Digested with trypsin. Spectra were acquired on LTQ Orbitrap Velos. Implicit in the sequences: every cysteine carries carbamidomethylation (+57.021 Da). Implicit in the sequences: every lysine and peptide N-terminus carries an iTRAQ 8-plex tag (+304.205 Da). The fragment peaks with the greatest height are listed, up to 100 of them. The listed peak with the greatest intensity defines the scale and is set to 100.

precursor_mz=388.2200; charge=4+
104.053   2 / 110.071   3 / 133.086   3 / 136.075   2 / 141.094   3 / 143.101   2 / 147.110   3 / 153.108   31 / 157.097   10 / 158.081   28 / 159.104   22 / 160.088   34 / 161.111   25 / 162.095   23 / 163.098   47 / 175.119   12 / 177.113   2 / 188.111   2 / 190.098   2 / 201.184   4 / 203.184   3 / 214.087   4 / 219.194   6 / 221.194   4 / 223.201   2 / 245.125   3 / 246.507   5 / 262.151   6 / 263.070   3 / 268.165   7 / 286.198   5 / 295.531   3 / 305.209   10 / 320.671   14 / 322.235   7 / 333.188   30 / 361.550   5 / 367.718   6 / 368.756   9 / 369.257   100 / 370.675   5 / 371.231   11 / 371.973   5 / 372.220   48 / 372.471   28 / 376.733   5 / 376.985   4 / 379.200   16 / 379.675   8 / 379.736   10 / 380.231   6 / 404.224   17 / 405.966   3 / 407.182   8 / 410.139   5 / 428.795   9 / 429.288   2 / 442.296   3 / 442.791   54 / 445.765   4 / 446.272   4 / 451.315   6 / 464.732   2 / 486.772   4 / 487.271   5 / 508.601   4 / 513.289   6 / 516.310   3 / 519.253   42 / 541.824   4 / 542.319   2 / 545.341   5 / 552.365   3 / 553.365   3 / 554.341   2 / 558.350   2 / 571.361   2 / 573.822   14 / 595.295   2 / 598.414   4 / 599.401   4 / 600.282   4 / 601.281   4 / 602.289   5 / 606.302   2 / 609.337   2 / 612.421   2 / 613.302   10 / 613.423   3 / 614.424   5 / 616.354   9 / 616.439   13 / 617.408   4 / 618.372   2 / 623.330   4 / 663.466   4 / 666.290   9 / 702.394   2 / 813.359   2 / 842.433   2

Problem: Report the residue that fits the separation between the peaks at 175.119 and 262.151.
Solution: The gap amounts to 87.032; the matching residue is serine (S) at residue mass 87.032.

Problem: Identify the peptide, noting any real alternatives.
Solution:
* KFM[+15.9949]DAASR, very strong

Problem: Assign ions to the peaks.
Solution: 104.053 = imm M | 175.119 = y1 | 245.125 = y2-NH3 | 262.151 = y2 | 333.188 = y3 | 369.257 = b1^2 | 372.220 = precursor-CH4SO^4 | 372.471 = precursor-CH4SO^4 iso1 | 404.224 = y4 | 407.182 = y7^2 | 410.139 = internal FM[+15.9949]D | 442.791 = b2^2 | 516.310 = b3^2 | 519.253 = y5 | 573.822 = b4^2 | 602.289 = y6-CH4SO | 609.337 = b5^2 | 666.290 = y6 | 813.359 = y7

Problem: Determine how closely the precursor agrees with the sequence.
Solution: The mass error is -2.2 ppm, as the calculated m/z is 388.2209.

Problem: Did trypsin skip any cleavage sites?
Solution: It contains 1, located after K1.

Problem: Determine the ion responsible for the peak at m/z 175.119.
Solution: Peak m/z 175.119 -> y1: the last residue (R), charge 1+.